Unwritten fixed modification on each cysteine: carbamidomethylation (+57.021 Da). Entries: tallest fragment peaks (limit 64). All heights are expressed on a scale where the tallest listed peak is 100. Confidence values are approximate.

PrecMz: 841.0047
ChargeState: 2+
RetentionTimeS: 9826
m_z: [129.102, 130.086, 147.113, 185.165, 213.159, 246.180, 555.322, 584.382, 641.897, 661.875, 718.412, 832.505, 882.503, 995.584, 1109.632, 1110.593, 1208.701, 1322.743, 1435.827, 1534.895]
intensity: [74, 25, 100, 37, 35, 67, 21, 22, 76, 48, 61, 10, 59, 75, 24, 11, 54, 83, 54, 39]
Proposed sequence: VLADDRLVIGGVNLVK
ID confidence: almost certain, 99%
Chemical formula: C75H133N21O22
Theoretical neutral mass: 1679.9934 Da
Intensity explained: 98%
Cleavages seen: 10 of 15
Protein: Large ribosomal subunit protein uL24 (rplX, Q88QM4)
Protein's organism: Pseudomonas putida
Measured neutral mass: 1679.995 Da
Order taken from the database: V1-L2, A3-D4, R6-V8
Identified fragments: 147.113 -> y1; 246.180 -> y2; 584.382 -> y11++; 641.897 -> y12++; 213.159 -> b2; 882.503 -> b8; 995.584 -> b9; 1109.632 -> b11; 555.322 -> b11++; 1208.701 -> b12; 1322.743 -> b13; 661.875 -> b13++; 1435.827 -> b14; 718.412 -> b14++; 1534.895 -> b15; 129.102 -> y1-H2O; 130.086 -> y1-NH3; 185.165 -> a2

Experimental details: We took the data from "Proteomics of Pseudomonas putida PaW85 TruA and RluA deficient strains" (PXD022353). Biological source: Pseudomonas putida KT2440. The sample: strain: PaW85 (KT2440 isogenic); material: whole cells; genotype: truA deletion; medium: M9 glucose + casamino acids; time: mid-log phase. Protease: trypsin. Which instrument? LTQ Orbitrap XL.